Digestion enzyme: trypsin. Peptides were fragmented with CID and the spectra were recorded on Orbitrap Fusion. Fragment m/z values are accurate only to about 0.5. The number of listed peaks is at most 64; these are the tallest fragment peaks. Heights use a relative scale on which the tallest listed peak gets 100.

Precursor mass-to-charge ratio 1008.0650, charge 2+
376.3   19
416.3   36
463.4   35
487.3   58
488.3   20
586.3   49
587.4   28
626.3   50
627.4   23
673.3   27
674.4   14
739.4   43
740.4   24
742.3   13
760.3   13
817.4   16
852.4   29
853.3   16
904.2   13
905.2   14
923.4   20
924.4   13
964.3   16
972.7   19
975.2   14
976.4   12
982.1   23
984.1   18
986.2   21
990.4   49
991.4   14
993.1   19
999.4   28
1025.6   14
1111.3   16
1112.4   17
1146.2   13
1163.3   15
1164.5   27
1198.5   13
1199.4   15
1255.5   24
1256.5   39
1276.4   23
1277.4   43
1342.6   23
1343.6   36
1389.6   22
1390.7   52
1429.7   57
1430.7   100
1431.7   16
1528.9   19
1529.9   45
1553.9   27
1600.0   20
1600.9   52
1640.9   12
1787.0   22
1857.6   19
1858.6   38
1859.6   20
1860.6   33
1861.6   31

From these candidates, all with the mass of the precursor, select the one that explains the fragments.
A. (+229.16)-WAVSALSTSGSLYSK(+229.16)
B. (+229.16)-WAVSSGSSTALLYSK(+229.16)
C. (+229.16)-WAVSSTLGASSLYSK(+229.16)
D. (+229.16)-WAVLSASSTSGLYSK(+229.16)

It is B, (+229.16)-WAVSSGSSTALLYSK(+229.16).

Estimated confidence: 0.99
Fragment assignments: 376.3 (y1), 463.4 (y2), 626.3 (y3), 739.4 (y4), 852.4 (y5), 923.4 (y6), 1198.5 (y9), 1255.5 (y10), 1342.6 (y11), 1429.7 (y12), 1528.9 (y13), 1600.0 (y14), 416.3 (b1), 487.3 (b2), 586.3 (b3), 673.3 (b4), 760.3 (b5), 817.4 (b6), 1389.6 (b12), 742.3 (b5-H2O), 488.3 (b2 13C), 627.4 (y3 13C), 674.4 (b4 13C), 740.4 (y4 13C), 853.3 (y5 13C), 924.4 (y6 13C)